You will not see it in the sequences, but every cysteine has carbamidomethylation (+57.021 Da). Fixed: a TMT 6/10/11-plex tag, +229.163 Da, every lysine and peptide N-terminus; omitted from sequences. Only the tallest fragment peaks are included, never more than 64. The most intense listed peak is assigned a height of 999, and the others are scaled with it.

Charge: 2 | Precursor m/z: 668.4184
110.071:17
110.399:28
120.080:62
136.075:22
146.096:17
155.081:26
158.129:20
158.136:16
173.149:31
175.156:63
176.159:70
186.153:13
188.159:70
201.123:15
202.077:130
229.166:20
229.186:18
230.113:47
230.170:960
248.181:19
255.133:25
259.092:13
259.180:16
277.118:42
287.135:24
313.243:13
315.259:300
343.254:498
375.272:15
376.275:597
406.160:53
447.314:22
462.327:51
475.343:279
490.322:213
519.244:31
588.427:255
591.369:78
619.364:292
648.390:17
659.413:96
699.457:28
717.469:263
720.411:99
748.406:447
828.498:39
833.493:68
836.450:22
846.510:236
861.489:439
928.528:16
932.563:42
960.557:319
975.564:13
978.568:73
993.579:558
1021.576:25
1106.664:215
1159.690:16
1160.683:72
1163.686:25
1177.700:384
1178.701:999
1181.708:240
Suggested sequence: LFEELVK 99%
Mods: only the fixed ones | Chemical formula: C58[13C]8H108N10[15N]2O16 | Error: +0.5 ppm | Intensity explained: 69% | Bond coverage: 6 of 6 | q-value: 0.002 | Residues the ladder does not order: none
Peak identities: 120.080 Imm-F, 230.170 intact tag, 259.092 internal EE, 277.118 internal FE, 315.259 a1, 343.254 b1, 376.275 y1, 406.160 internal FEE, 462.327 a2, 475.343 y2, 490.322 b2, 519.244 internal FEEL, 588.427 y3, 591.369 a3, 619.364 b3, 659.413 precursor-H2O^2, 699.457 y4-H2O, 717.469 y4, 720.411 a4, 748.406 b4, 828.498 y5-H2O, 833.493 a5, 846.510 y5, 861.489 b5, 932.563 a6, 960.557 b6, 975.564 y6-H2O, 993.579 y6

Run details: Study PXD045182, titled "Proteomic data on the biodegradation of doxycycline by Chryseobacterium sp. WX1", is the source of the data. The sample comes from Chryseobacterium sp. P567. Digestion of the proteins employed trypsin. Data were collected with HCD fragmentation on Orbitrap Exploris 480.